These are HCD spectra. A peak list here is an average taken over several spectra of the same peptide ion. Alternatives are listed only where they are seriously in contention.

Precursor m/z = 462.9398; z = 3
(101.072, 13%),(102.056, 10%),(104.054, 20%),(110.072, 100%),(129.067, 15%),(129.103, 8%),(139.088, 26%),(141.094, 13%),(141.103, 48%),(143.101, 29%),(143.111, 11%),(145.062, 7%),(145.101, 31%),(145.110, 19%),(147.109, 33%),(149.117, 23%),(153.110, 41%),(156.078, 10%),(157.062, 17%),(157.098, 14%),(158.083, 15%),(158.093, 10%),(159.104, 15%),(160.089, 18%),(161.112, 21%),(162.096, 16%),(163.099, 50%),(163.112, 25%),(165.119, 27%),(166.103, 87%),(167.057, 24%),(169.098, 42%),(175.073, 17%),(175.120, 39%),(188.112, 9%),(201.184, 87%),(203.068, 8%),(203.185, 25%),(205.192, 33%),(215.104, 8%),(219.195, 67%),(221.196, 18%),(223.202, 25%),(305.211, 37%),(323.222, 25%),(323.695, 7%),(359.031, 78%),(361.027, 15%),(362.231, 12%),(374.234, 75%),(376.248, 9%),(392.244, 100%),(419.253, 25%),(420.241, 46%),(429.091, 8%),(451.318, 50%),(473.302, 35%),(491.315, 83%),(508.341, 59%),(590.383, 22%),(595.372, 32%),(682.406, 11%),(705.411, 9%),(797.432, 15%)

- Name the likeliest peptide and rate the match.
  [+304.2054]-SVVN[+0.9840]SSGK[+304.2054] - near certain, 99%

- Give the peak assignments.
  451.318 = y1, 508.341 = y2, 595.372 = y3, 682.406 = y4, 797.432 = y5, 392.244 = b1, 491.315 = b2, 590.383 = b3, 705.411 = b4, 473.302 = b2-H2O, 305.211 = whole tag